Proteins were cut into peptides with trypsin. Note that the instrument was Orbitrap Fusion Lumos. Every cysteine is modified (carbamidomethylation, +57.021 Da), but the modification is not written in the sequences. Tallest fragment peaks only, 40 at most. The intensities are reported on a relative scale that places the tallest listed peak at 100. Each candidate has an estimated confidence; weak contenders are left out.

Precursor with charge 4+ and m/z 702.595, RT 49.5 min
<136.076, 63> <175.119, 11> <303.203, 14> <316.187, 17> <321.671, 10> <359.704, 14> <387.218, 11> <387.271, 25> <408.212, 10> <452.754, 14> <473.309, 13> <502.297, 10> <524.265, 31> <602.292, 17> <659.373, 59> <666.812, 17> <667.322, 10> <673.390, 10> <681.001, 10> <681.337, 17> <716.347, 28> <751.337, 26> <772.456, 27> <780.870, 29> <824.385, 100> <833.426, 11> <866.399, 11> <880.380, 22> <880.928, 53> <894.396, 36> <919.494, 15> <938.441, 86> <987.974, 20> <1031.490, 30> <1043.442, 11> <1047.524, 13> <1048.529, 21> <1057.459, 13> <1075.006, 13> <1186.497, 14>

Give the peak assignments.
y1 175.12
y3 387.27
y4 502.30
y6(2+) 387.22
y9(2+) 602.29
y10(2+) 666.81
y11(2+) 716.35
y12(2+) 780.87
y13(2+) 824.39
y14(2+) 880.93
y15(2+) 938.44
y16(2+) 987.97
y17(2+) 1031.49
y18(2+) 1075.01
b7 833.43
b9 1047.52
b9(2+) 524.27
b5-17(2+) 321.67
b7-18(2+) 408.21
immonium Y 136.08

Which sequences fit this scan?
RKPNYSSVDLSEVEWEDRDDVLR, probability 99%